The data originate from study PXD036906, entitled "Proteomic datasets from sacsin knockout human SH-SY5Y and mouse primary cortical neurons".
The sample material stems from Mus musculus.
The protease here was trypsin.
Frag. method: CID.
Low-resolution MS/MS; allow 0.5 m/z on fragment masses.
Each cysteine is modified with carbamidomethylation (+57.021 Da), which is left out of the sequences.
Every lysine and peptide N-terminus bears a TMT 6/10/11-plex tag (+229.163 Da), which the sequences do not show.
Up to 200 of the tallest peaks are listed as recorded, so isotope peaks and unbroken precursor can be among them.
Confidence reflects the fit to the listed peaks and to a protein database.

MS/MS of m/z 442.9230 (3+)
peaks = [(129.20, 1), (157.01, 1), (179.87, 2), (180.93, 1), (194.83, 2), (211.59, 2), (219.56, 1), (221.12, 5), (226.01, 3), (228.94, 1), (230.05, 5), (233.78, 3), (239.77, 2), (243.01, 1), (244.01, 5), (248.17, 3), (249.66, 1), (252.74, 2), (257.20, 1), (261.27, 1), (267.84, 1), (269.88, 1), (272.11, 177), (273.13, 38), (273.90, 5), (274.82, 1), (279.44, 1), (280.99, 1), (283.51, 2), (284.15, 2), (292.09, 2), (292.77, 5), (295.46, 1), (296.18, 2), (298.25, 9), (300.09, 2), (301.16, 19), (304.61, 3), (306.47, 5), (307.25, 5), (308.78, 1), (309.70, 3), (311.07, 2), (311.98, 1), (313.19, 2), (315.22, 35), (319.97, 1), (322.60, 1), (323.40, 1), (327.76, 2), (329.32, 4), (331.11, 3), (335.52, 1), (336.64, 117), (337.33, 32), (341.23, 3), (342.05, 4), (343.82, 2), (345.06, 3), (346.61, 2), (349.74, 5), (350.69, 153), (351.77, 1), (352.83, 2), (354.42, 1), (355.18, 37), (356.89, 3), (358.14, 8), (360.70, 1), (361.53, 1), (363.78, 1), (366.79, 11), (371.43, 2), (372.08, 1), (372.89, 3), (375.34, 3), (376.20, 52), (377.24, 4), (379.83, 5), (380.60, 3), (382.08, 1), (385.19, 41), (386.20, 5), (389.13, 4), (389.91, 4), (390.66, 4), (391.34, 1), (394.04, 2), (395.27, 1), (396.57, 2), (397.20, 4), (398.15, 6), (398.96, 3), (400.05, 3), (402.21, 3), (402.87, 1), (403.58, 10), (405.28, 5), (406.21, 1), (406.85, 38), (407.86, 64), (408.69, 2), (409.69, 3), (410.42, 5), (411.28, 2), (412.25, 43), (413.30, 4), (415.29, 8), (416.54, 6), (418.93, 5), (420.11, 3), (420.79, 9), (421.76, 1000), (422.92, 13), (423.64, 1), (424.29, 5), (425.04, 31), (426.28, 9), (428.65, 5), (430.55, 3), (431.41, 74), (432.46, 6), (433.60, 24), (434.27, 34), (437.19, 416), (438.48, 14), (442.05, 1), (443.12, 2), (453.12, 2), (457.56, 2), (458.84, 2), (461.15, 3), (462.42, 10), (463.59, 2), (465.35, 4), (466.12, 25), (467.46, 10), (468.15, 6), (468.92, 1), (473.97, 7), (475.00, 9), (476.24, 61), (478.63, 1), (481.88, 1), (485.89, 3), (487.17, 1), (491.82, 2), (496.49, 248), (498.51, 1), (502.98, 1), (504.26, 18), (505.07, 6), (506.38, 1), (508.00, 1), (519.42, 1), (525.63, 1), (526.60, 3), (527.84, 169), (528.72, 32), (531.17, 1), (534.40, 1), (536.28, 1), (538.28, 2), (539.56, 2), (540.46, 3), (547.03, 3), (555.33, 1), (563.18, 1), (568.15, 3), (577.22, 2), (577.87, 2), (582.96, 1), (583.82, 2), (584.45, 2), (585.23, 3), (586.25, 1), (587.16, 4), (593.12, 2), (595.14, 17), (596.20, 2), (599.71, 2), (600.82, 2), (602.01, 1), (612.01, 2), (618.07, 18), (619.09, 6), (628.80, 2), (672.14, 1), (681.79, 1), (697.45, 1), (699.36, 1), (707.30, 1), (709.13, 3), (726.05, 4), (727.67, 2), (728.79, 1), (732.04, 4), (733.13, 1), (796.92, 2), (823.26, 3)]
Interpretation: VHENNQK, probability 95%
PTMs: only the fixed ones; Molecular formula: C51[13C]8H97N15[15N]2O17; Calculated monoisotopic mass: 1325.7457 Da; Explained intensity: 20%; Bond coverage: 4 of 6; Protein: TBC1 domain family member 4 (Tbc1d4, Q8BYJ6); Residues: 333-339; Residues the ladder does not order: V1-H2, E3-N4
Fragment ions: 437.19: parent-H2O 3+ | 431.41: y5 2+ | 476.24: b6 2+ | 376.20: y1 | 412.25: b5 2+ | 355.18: b4 2+ | 466.12: b2 | 377.24: y1 isotope